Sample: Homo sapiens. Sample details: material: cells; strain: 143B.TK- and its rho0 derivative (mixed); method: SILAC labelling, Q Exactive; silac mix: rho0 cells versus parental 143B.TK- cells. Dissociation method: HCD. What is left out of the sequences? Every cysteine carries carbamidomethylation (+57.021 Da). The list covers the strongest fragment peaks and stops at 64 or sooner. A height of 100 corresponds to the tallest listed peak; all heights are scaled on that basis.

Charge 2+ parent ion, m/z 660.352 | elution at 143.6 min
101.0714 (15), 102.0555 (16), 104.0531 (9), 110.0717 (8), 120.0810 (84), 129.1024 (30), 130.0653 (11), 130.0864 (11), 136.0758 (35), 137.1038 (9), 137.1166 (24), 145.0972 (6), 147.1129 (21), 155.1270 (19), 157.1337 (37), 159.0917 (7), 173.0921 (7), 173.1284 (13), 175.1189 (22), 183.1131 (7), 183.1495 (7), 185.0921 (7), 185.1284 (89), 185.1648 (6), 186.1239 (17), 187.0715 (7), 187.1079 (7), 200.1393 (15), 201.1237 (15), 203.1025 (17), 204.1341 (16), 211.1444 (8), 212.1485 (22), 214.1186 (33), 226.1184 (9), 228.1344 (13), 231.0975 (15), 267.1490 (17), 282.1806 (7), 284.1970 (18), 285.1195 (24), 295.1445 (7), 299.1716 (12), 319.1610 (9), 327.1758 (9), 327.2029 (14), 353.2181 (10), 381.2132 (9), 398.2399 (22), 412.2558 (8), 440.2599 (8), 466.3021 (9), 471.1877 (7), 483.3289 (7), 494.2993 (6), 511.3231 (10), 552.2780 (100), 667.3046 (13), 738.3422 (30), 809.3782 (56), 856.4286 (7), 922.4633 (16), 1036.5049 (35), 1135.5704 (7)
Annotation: 285.1195 y2 +HE, 552.2780 y5 +PGL, 667.3046 y6 +D, 738.3422 y7 +A, 809.3782 y8 +A, 922.4633 y9 +L, 1036.5049 y10 +N, 1135.5704 y11 +V, 185.1284 b2 +AL, 284.1970 b3 +V, 398.2399 b4 +N, 511.3231 b5 +L, 381.2132 b4-17, 494.2993 b5-17, 157.1337 a2, 483.3289 a5, 186.1239 internal-VN-28, 187.0715 internal-AD, 200.1393 internal-NL-28, 214.1186 internal-VN, 228.1344 internal-NL, 299.1716 internal-NLA, 327.2029 internal-LVN, 102.0555 immonium E, 110.0717 immonium H
ID: ALVNLAADPGLHE, probability 99%
Modified residues: none | Molecular formula: C58H94N16O19 | Protein: Protein HGH1 homolog (HGH1, Q9BTY7) | Protein's organism: Homo sapiens | Observed mass: 1318.689 Da | Order not shown by the fragments: A1-L2, P9-L11, H12-E13